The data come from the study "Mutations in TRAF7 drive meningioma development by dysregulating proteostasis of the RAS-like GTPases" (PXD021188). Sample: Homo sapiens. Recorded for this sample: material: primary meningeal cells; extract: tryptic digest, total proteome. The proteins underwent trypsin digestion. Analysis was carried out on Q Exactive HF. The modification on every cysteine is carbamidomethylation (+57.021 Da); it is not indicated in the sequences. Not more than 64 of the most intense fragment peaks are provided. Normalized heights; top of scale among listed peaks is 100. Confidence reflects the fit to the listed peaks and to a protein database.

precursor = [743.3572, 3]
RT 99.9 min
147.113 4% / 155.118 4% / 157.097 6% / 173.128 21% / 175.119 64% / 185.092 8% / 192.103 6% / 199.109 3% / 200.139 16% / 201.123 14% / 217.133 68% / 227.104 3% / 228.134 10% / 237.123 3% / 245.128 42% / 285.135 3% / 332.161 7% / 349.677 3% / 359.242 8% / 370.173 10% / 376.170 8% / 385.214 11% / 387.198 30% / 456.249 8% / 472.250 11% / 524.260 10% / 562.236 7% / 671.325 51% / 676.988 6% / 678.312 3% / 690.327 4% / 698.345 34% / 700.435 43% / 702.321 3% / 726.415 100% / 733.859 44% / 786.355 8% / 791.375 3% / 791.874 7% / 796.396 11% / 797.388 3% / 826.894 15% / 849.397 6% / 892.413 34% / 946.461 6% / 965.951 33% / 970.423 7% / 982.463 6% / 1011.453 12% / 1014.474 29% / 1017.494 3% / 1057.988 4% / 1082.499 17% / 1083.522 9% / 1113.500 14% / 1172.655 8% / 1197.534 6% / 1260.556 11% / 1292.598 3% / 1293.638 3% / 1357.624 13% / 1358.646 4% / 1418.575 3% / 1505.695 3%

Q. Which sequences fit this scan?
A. LSPFMADIRDAPQDFHPDR, probability 99%

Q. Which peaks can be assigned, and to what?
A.
- 217.133: internal-PF-CO
- 175.119: y1
- 671.325: y5
- 733.859: y12²⁺
- 245.128: internal-PF
- 892.413: y15²⁺
- 965.951: y16²⁺
- 387.198: y3
- 1014.474: y17²⁺
- 173.128: a2
- 1082.499: y9
- 826.894: y14²⁺
- 201.123: b2
- 1011.453: y8
- 370.173: y3-NH3
- 524.260: y4
- 376.170: internal-PFM
- 786.355: y6
- 185.092: internal-SP
- 562.236: internal-PFMAD
- 332.161: internal-SPF
- 1197.534: y10
- 157.097: internal-SP-CO
- 1057.988: y18²⁺
- 285.135: internal-FH
- 791.375: y13²⁺

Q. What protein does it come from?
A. Filamin-A (FLNA, P21333), residues 656 to 674.

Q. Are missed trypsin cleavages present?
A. 1, namely after R9.

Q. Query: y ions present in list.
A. y1, y3, y4, y5, y6, y8, y9, y10, y12, y13, y14, y15, y16, y17 and y18.